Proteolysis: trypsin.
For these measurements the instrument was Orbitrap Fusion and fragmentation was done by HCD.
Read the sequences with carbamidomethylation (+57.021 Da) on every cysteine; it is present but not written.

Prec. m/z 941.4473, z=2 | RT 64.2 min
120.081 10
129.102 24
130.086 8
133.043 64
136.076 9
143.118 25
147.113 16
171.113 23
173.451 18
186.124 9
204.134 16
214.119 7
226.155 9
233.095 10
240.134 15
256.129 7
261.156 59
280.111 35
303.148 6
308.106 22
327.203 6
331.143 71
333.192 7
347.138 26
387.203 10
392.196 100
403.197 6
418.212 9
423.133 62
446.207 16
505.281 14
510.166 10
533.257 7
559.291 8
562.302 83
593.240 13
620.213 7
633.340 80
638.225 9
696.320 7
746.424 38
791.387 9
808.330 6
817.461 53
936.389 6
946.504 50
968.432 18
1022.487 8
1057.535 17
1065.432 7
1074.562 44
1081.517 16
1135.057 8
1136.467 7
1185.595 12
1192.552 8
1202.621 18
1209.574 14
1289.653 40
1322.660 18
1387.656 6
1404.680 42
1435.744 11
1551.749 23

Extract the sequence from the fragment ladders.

The precursor at m/z 941.4473 with charge 2+ has a neutral mass of 1880.880 Da.

y series, read from the C-terminus, beginning at water plus a proton (19.018):
y1 147.113: +128.095 = K
y2 204.134: +57.021 = G
y3 261.156: +57.022 = G
y4 392.196: +131.040 = M
y5 505.281: +113.085 = L/I
y6 562.302: +57.021 = G
y7 633.340: +71.038 = A
y8 746.424: +113.084 = L/I
y9 817.461: +71.037 = A
y10 946.504: +129.043 = E
y11 1074.562: +128.058 = Q
y12 1202.621: +128.059 = Q
y13 1289.653: +87.032 = S
y14 1404.680: +115.027 = D
y15 1551.749: +147.069 = F
Whole peptide (MH+) minus the last y ion: 330.14 = residues left unassigned

b series, read from the N-terminus, beginning at a proton (1.007):
b2 171.113: +170.106 = possibly A + V, or G + L/I
b3 331.143: +160.030 = C(+57.02)
b5 593.240: +262.097 = possibly D + F, or M + M
b7 808.330: +215.090 = possibly N + T, or Q + S
b8 936.389: +128.059 = Q
b9 1065.432: +129.043 = E
b10 1136.467: +71.035 = A

Putting the steps together: {170.106}CFDSQQEALAGLMGGK. This is not a full sequence. Leu and Ile weigh the same, so both are written L.

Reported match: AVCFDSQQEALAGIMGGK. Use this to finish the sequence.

170.106 Da is AV, whose residues add up to 170.106.
The whole peptide comes to 1880.876 Da, against 1880.880 measured.

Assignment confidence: very strong, 99%
Fragment annotation: y1 (147.113); y2 (204.134); y3 (261.156); y4 (392.196); y5 (505.281); y6 (562.302); y7 (633.340); y8 (746.424); y9 (817.461); y10 (946.504); y11 (1074.562); y12 (1202.621); y13 (1289.653); y14 (1404.680); y15 (1551.749); b2 (171.113); b3 (331.143); b5 (593.240); b7 (808.330); b8 (936.389); b9 (1065.432); b10 (1136.467); y1-18 (129.102); y1-17 (130.086); y2-18 (186.124); y11-17 (1057.535); y12-17 (1185.595); y14-17 (1387.656); a2 (143.118); a3 (303.148); internal CF-28 (280.111); internal CF (308.106); internal CFD (423.133); internal CFDS (510.166); Imm-F (120.081); Imm-C(cam) (133.043)